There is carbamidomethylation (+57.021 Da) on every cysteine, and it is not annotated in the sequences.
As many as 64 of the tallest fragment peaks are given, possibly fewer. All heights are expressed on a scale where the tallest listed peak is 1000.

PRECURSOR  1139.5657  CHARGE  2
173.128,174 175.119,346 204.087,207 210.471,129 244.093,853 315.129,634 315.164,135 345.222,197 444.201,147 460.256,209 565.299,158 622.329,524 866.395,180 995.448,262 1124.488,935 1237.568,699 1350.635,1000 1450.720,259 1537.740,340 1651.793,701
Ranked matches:
#1 TVNEALNSVLIEEEDYNGLR 99%
Molecular formula: C97H156N26O37 | Error: +1.9 ppm | Explained intensity: 75% | Backbone bonds with an ion: 10 of 19 | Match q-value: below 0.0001 | From protein: Clathrin heavy chain (TRIADDRAFT_51044, B3SAN9) | Location: 1464-1483 | Measured neutral mass: 2277.117 Da | Residues the ladder does not order: T1-N3, A5-V9, E14-D15, Y16-N17, G18-L19
Fragment annotation: y1 at 175.119; y3 at 345.222; y5 at 622.329; y7 at 866.395; y8 at 995.448; y9 at 1124.488; y10 at 1237.568; y11 at 1350.635; b3 at 315.164; b4 at 444.201; a2 at 173.128; internal NE at 244.093; internal NEA at 315.129

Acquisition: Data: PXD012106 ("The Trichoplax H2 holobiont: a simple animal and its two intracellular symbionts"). The sample was taken from Trichoplax sp. H2. Sample conditions: material: whole animals. Digestion was done with trypsin. Tandem mass spectra were obtained on Q Exactive by means of HCD fragmentation.